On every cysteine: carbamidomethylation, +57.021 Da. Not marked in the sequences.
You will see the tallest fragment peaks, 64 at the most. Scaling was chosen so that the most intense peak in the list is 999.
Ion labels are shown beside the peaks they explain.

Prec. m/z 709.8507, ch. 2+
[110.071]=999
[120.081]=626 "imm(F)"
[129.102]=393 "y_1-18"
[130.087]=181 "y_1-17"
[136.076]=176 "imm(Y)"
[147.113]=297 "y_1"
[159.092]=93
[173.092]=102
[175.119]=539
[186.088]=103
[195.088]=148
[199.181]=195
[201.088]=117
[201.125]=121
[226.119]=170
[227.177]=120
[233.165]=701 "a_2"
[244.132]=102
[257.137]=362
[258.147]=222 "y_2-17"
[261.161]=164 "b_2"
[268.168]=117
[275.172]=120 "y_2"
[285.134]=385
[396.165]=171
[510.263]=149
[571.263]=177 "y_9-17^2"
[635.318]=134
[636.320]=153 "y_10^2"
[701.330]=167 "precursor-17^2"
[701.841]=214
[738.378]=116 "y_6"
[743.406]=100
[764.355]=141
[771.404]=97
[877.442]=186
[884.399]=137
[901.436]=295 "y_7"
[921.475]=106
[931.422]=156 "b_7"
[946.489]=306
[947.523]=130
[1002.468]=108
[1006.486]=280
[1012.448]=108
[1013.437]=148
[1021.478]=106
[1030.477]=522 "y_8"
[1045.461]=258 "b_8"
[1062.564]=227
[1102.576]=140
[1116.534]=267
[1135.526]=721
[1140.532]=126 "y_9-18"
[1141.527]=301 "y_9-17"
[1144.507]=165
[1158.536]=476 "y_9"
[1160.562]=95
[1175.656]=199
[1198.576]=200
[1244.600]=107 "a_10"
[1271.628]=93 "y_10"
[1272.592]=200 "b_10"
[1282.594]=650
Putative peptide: FLQEYLDNVQK, carrying a sodium ion in place of a proton (+21.982 Da) at an undetermined site (highly likely, 90%)
Neutral mass: 1417.687 Da

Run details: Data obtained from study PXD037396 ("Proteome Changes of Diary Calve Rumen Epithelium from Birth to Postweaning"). Species: Bos taurus. Recorded for this sample: strain: Holstein; material: rumen epithelium. The proteins were cleaved with trypsin. Spectra were recorded on Q Exactive HF using HCD fragmentation.